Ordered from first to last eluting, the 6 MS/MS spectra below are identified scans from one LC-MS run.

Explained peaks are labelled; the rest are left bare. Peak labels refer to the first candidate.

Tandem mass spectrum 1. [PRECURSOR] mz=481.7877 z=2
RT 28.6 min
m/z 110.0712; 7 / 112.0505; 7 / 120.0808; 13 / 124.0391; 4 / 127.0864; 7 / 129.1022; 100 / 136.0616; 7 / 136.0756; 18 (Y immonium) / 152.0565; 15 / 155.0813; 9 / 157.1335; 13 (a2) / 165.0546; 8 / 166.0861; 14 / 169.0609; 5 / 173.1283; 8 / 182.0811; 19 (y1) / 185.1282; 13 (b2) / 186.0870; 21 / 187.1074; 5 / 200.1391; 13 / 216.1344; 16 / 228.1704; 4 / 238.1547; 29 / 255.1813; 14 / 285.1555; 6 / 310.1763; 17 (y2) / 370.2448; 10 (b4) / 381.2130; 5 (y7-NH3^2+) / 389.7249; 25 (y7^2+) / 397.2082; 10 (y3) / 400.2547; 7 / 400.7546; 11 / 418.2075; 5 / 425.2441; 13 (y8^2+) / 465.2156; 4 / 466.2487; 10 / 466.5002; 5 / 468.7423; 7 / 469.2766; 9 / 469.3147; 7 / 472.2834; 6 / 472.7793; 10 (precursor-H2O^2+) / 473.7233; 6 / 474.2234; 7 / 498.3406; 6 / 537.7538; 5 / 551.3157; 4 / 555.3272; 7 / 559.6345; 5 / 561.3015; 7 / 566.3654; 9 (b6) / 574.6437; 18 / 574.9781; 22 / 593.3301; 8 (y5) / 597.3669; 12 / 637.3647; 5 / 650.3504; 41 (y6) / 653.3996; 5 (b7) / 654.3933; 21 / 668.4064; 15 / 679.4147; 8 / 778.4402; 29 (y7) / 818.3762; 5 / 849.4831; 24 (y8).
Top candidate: IAKGPVSKY
Match confidence: 0.99
Backbone bonds with an ion: 7 of 8
Probably mixed in: GQVKAAVKY (2+, m/z 482.28): 186.0870 b2, 285.1555 b3, 551.3157 y5, 555.3272 b6, 654.3933 b7, 679.4147 y6

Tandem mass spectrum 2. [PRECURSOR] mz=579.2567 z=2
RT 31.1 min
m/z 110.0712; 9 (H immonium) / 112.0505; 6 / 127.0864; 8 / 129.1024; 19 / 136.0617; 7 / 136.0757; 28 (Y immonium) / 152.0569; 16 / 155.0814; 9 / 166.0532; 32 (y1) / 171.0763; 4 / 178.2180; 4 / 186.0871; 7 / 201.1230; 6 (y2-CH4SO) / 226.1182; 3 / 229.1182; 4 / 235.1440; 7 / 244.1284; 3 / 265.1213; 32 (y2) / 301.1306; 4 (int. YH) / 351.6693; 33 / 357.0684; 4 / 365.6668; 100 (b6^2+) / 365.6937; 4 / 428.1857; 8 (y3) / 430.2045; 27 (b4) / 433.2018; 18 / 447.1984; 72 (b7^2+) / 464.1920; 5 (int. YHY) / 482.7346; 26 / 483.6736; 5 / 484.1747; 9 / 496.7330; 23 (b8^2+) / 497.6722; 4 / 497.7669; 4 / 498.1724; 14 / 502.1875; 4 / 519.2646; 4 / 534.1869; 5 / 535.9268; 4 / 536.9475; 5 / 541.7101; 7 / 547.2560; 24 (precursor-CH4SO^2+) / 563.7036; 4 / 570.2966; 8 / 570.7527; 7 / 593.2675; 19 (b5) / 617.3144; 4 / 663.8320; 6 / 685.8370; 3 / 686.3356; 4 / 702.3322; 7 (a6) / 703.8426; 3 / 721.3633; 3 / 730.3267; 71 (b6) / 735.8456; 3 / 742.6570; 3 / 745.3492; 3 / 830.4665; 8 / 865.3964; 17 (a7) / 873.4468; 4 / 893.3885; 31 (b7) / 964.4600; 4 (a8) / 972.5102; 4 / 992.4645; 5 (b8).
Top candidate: SRADYHYVM[Oxidation]
Match confidence: 0.98
Backbone bonds with an ion: 5 of 8

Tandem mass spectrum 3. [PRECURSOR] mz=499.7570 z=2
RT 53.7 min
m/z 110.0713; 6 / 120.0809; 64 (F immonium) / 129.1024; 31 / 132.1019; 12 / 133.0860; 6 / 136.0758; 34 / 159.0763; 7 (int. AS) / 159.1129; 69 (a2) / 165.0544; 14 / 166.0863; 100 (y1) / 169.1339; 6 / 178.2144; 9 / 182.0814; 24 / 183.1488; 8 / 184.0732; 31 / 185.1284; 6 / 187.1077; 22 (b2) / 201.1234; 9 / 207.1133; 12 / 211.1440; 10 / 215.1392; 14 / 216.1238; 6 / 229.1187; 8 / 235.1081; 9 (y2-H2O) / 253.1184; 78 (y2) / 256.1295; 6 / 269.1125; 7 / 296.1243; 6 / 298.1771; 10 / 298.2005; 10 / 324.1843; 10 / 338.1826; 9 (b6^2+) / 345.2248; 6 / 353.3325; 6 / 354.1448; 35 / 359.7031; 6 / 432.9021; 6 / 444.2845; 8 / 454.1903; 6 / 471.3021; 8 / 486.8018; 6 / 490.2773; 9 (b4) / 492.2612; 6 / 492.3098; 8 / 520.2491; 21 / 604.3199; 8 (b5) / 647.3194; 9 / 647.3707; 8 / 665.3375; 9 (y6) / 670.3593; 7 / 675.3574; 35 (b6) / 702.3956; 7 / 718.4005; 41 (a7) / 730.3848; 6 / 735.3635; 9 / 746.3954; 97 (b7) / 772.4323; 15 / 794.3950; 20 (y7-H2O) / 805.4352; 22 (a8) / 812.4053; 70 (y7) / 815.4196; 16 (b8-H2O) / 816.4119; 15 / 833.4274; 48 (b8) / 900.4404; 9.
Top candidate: SVFRNAASF
Match confidence: 0.99
Backbone bonds with an ion: 7 of 8

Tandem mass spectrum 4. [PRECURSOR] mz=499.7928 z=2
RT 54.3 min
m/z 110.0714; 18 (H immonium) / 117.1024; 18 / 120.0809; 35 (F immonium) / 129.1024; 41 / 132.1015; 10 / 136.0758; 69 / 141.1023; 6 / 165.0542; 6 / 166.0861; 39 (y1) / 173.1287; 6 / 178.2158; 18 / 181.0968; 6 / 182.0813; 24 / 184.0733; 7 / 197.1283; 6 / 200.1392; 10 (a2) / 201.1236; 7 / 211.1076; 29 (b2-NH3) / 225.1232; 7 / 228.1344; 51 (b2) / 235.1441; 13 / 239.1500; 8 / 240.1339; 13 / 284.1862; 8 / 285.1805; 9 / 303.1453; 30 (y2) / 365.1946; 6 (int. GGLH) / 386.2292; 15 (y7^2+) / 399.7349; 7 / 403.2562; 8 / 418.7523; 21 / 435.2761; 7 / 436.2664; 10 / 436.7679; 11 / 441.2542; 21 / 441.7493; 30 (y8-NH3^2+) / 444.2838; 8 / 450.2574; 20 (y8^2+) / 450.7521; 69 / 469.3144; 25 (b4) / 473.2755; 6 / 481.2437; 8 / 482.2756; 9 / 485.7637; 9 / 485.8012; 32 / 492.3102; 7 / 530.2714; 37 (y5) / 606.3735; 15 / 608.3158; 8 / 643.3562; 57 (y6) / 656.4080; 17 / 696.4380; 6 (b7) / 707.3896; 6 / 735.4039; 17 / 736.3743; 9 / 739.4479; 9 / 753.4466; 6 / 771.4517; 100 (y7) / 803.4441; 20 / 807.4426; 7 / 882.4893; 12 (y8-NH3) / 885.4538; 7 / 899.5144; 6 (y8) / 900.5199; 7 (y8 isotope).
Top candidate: VQKLGGLHF
Match confidence: 0.99
Backbone bonds with an ion: 6 of 8

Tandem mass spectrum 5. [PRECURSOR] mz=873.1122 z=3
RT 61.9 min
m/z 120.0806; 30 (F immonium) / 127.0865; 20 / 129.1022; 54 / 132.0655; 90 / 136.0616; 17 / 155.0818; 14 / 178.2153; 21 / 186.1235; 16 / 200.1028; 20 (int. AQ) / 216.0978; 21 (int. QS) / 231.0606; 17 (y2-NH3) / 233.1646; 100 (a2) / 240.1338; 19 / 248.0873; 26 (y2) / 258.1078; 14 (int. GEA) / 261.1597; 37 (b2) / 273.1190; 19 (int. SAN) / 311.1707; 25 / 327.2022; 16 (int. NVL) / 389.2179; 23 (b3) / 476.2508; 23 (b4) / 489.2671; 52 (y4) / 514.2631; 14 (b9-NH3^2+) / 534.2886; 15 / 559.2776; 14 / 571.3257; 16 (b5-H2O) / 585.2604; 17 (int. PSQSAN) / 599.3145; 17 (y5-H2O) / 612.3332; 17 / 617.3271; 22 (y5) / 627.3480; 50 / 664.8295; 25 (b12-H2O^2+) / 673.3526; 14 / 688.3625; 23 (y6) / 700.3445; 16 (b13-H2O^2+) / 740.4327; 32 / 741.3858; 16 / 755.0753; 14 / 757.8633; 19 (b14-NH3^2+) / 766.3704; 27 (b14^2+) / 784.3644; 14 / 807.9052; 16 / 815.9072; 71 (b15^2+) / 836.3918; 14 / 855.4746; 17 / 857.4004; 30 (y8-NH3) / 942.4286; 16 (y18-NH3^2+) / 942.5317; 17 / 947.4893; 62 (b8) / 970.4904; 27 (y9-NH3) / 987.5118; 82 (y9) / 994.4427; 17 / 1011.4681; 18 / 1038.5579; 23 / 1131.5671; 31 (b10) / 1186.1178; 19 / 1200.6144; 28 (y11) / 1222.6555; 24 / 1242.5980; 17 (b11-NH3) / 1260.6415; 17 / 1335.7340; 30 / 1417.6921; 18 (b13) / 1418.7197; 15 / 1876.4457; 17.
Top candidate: FIQSLKDDPSQSANVLGEAQKLND
Match confidence: 0.99
Backbone bonds with an ion: 12 of 23

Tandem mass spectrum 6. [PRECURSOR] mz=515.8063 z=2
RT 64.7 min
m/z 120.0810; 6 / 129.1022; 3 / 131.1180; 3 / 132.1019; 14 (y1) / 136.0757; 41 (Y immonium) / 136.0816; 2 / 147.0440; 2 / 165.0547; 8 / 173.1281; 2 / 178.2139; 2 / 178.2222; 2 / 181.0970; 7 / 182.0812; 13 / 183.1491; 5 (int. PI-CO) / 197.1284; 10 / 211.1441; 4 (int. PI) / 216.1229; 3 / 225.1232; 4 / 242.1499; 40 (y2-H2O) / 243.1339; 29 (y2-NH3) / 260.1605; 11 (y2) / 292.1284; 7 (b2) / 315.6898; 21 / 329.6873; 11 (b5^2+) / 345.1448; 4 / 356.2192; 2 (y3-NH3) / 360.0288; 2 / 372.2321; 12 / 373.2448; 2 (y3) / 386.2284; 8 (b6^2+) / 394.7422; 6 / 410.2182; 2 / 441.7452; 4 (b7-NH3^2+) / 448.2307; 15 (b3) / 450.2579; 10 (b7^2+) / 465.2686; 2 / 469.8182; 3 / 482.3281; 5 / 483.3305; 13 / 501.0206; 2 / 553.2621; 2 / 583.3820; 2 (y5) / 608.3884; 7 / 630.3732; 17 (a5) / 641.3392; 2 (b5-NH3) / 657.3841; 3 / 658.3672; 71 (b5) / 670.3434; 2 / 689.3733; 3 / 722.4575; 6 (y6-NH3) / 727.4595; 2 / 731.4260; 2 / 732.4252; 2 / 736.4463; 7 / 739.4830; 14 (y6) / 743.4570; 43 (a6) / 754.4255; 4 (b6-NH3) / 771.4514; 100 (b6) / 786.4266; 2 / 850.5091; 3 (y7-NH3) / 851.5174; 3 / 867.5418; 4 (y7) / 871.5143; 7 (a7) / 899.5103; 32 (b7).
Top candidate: YQRPIIQL
Match confidence: 0.99
Backbone bonds with an ion: 6 of 7

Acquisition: The biological material was derived from Homo sapiens. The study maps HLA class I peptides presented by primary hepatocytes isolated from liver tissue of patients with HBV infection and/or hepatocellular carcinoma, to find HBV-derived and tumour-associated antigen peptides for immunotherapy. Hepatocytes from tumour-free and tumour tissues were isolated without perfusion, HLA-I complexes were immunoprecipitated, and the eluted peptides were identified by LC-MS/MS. Experimental condition: extract: HLA-I bound peptides (immunoprecipitation). No protease was added before measurement. Fragmentation by HCD; spectra measured on Orbitrap Fusion Lumos.